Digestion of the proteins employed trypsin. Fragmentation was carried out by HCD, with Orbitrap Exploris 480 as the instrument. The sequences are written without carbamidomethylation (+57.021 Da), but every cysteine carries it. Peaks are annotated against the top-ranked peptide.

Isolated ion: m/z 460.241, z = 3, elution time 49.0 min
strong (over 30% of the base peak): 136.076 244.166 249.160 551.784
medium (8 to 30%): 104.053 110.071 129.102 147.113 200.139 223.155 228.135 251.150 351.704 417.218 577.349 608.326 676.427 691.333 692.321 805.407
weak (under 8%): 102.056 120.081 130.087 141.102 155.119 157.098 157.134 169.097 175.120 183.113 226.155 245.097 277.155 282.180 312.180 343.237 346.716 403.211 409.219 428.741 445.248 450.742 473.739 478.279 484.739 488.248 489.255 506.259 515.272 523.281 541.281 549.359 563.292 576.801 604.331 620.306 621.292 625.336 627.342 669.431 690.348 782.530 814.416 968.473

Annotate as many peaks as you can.
| m/z | ion |
|---|---|
| 175.120 | y1 +R |
| 351.704 | y6++ |
| 409.219 | y7++ +D |
| 473.739 | y8++ +E |
| 551.784 | y10++ +GV |
| 608.326 | y11++ +L |
| 277.155 | b2 +YL |
| 515.272 | y4-NH3 |
| 249.160 | a2 |
| 129.102 | int. GV-CO |
| 157.098 | int. GV |
| 102.056 | imm(E) |
| 136.076 | imm(Y) |

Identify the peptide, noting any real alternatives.
- YLGVEDGLSNRR | fairly confident, 90%
- YIGVEDGLSNRR | doubtful, 10%
Leucine and isoleucine cannot be told apart here.
Another precursor seems to contribute: HINLVVPK (2+), giving y1 147.113, y2 244.166, b2 251.150, y3 343.237, b4 478.279, b5 577.349, y6 669.431